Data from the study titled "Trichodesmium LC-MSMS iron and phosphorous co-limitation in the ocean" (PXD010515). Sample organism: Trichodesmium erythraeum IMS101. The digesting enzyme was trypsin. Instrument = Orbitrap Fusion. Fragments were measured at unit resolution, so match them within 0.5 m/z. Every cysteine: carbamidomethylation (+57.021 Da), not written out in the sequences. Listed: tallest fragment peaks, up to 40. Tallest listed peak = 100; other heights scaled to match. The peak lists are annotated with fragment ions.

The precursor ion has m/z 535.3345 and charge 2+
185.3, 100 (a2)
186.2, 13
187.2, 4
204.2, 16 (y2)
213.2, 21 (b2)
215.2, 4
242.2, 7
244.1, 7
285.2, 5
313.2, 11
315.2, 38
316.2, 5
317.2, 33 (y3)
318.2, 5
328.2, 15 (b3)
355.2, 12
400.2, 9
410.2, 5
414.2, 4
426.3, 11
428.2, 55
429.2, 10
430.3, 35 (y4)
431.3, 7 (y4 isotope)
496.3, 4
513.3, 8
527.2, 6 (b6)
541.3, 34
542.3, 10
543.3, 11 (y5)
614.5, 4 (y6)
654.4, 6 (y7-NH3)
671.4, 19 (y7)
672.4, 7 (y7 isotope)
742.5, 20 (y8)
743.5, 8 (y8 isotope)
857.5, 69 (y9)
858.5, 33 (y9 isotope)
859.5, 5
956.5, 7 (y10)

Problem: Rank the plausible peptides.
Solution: LVDAGAIILGK - confident

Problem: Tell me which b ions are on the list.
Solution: b2, b3 and b6.

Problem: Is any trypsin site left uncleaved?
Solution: No, none.